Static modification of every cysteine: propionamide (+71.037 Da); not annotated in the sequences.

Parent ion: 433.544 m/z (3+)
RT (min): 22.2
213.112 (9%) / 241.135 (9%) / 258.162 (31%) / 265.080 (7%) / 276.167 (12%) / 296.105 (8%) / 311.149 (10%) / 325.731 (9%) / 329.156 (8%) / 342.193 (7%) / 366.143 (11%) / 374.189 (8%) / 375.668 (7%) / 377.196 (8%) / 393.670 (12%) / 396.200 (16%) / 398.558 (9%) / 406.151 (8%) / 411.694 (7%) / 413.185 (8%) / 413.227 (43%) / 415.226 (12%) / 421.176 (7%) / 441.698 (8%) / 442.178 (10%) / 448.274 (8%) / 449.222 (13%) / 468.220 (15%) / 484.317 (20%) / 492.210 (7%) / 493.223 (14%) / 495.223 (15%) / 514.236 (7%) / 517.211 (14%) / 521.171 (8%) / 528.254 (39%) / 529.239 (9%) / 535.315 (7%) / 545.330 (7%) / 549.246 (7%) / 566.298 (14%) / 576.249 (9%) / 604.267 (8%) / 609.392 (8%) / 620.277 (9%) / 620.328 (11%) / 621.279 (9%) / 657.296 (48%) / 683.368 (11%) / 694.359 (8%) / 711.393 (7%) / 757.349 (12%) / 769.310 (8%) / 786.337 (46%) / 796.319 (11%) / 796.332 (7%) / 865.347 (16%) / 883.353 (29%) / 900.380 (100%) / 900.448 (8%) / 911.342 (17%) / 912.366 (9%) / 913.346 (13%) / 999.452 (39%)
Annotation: 276.167 = y_2, 413.227 = y_3, 528.254 = y_4, 657.296 = y_5, 329.156 = y_5++, 786.337 = y_6, 393.670 = y_6++, 900.380 = y_7, 999.452 = y_8, 396.200 = y_3-NH3, 769.310 = y_6-NH3, 883.353 = y_7-NH3, 442.178 = y_7-NH3++, 529.239 = internal WVNE
Leading candidate: IWVNEEDHTR 0.99
Modifications: none | Chemical formula: C56H83N17O19 | Calculated mass: 1297.6051 Da | Matched intensity: 45% | Backbone bonds with an ion: 7 of 9 | Protein match: Creatine kinase U-type, mitochondrial (CKMT1A, P12532) | Location: 260-269 | Species: Homo sapiens | Peptide ends: one end was not made by the enzyme

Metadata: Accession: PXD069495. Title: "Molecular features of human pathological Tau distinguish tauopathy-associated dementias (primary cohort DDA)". The sample was taken from Homo sapiens. Recorded for this sample: material: cerebral cortex; clinical group: Alzheimer disease; extract: sarkosyl-insoluble fraction. Digest: trypsin. What were the spectra measured on? timsTOF Pro.